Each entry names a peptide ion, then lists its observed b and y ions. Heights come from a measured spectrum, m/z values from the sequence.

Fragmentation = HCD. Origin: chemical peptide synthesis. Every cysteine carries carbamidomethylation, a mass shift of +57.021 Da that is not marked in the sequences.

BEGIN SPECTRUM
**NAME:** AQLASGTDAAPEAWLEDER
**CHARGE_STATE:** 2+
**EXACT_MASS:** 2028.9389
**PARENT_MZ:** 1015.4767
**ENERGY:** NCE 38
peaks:
175.119 63 = y1; 200.103 75 = b2; 304.162 100 = y2; 313.187 21 = b3; 419.188 18 = y3; 661.315 33 = y5
918.432 28 = y7; 1144.527 68 = y9; 1215.564 30 = y10; 1559.697 13 = y14; 1646.729 15 = y15
END SPECTRUM

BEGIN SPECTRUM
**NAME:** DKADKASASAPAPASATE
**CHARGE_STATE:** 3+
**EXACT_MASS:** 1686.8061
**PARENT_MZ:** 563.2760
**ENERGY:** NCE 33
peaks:
148.060 49 = y1; 244.129 7 = b2; 249.108 76 = y2; 315.166 5 = b3; 320.145 3 = y3; 358.682 1 = b7(2+)
394.201 1 = b8(2+); 430.193 6 = b4; 437.717 3 = b9(2+); 473.235 13 = b10(2+); 521.762 13 = b11(2+); 557.280 100 = b12(2+)
575.267 6 = y6; 605.807 8 = b13(2+); 629.325 4 = b6; 641.325 19 = b14(2+); 684.841 9 = b15(2+); 716.357 3 = b7
720.360 4 = b16(2+); 743.357 2 = y8; 770.884 1 = b17(2+); 787.394 6 = b8; 874.427 5 = b9; 945.464 24 = b10
1042.516 2 = b11; 1113.553 25 = b12
END SPECTRUM

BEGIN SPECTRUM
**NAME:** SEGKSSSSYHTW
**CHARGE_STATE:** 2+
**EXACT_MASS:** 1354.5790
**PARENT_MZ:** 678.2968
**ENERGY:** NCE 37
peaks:
205.097 75 = y1; 217.082 82 = b2; 274.103 21 = b3; 306.145 100 = y2; 402.198 24 = b4; 443.204 77 = y3
489.230 44 = b5; 525.728 32 = b10(2+); 541.749 7 = y9(2+); 570.259 9 = y10(2+); 576.252 46 = b11(2+); 606.267 7 = y4
693.299 7 = y5; 780.331 19 = y6; 867.363 33 = y7; 913.390 51 = b9; 954.395 79 = y8; 1050.449 16 = b10
1082.490 9 = y9; 1139.512 21 = y10
END SPECTRUM

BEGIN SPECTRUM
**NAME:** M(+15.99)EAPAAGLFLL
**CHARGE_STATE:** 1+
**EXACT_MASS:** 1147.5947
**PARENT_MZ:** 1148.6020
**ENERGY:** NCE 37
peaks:
245.186 4 = y2; 277.085 73 = b2; 348.122 100 = b3; 445.175 6 = b4; 516.212 11 = b5; 587.249 5 = b6
644.271 8 = b7; 757.355 4 = b8; 801.487 2 = y8
END SPECTRUM

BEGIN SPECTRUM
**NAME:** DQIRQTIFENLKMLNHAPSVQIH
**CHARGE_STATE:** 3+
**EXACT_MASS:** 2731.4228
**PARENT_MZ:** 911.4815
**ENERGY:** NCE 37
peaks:
156.077 100 = y1; 244.093 11 = b2; 269.161 18 = y2; 357.177 2 = b3; 397.219 4 = y3; 513.278 5 = b4
566.293 4 = b9(2+); 583.320 2 = y5; 641.337 2 = b5; 679.857 3 = b11(2+); 680.373 23 = y6; 742.384 6 = b6
751.410 8 = y7; 809.424 11 = b13(2+); 855.468 18 = b7; 865.967 3 = b14(2+); 888.469 4 = y8; 922.988 3 = b15(2+)
991.517 8 = b16(2+); 1002.537 12 = b8; 1027.036 18 = b17(2+); 1131.579 11 = b9; 1168.613 4 = b20(2+); 1245.622 10 = b10
1246.636 6 = y11
END SPECTRUM

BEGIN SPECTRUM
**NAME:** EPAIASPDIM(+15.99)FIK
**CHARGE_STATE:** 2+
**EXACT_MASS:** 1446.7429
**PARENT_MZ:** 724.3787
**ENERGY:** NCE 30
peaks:
147.113 7 = y1; 227.103 6 = b2; 260.197 5 = y2; 298.140 16 = b3; 407.265 11 = y3; 411.224 7 = b4
440.236 11 = y7(2+); 482.261 6 = b5; 483.752 5 = y8(2+); 554.301 14 = y4; 569.293 2 = b6; 659.857 3 = y12(2+)
667.385 17 = y5; 782.412 5 = y6; 879.464 72 = y7; 894.457 1 = b9; 966.496 76 = y8; 1037.534 100 = y9
1150.618 12 = y10; 1221.655 12 = y11
END SPECTRUM

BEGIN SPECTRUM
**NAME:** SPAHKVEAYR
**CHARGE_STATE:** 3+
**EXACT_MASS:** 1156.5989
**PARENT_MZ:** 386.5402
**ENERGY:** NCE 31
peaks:
175.119 25 = y1; 185.092 21 = b2; 205.113 1 = y3(2+); 256.129 4 = b3; 261.145 1 = b5(2+); 310.679 1 = b6(2+)
338.182 17 = y2; 375.201 2 = b7(2+); 383.216 18 = y6(2+); 393.188 4 = b4; 409.219 63 = y3; 451.746 100 = y7(2+)
487.264 70 = y8(2+); 492.251 8 = b9(2+); 535.791 19 = y9(2+); 538.262 90 = y4; 637.330 98 = y5; 749.394 2 = b7
765.425 99 = y6; 902.484 5 = y7; 973.521 1 = y8
END SPECTRUM

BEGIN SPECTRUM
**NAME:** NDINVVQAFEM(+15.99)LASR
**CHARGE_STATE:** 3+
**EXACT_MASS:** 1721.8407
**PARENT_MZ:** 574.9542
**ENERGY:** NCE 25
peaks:
175.119 11 = y1; 230.077 53 = b2; 262.151 53 = y2; 297.157 11 = y5(2+); 333.188 55 = y3; 343.161 28 = b3
361.679 10 = y6(2+); 435.213 24 = y7(2+); 446.272 43 = y4; 457.204 34 = b4; 470.731 12 = y8(2+); 534.761 19 = y9(2+)
556.273 100 = b5; 584.295 23 = y10(2+); 593.308 79 = y5; 655.341 35 = b6; 722.350 93 = y6; 783.400 15 = b7
854.437 39 = b8; 869.419 85 = y7; 940.456 73 = y8; 1068.514 40 = y9; 1167.583 11 = y10
END SPECTRUM

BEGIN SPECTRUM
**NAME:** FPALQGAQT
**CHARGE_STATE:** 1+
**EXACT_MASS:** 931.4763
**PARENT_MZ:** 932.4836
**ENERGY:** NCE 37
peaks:
120.066 2 = y1; 245.128 81 = b2; 248.124 6 = y2; 316.166 100 = b3; 319.161 1 = y3; 429.250 25 = b4
504.241 3 = y5; 557.308 9 = b5; 614.330 3 = b6; 617.325 1 = y6; 685.367 3 = b7; 785.415 1 = y8
END SPECTRUM

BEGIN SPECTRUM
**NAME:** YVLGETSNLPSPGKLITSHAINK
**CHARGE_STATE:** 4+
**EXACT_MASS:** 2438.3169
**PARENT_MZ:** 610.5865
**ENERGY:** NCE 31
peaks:
147.113 17 = y1; 261.156 15 = y2; 263.139 45 = b2; 374.240 6 = y3; 376.223 5 = b3; 445.277 7 = y4
488.284 17 = y14(3+); 498.795 4 = y9(2+); 582.336 6 = y5; 626.686 4 = y18(3+); 639.880 49 = y12(2+); 663.335 6 = b6
669.368 10 = y6; 683.396 11 = y13(2+); 688.708 8 = y20(3+); 689.369 7 = b20(3+); 726.402 14 = y21(3+); 727.063 7 = b21(3+)
731.922 100 = y14(2+); 770.416 13 = y7; 778.920 7 = b15(2+); 788.464 9 = y15(2+); 845.486 10 = y16(2+); 864.410 14 = b8
883.500 6 = y8; 889.002 11 = y17(2+); 939.526 15 = y18(2+); 996.584 6 = y9; 1032.558 11 = y20(2+); 1033.549 6 = b20(2+)
END SPECTRUM

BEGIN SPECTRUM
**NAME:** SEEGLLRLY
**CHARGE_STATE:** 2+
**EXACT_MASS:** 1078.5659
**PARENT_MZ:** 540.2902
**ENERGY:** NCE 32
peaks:
182.081 11 = y1; 217.082 88 = b2; 282.679 1 = y4(2+); 295.165 7 = y2; 339.221 1 = y5(2+); 346.124 7 = b3
393.211 2 = b7(2+); 403.146 7 = b4; 432.253 1 = y7(2+); 451.266 30 = y3; 516.230 2 = b5; 564.350 53 = y4
629.314 1 = b6; 677.434 15 = y5; 734.456 88 = y6; 785.415 10 = b7; 863.499 100 = y7; 898.499 3 = b8
992.541 2 = y8
END SPECTRUM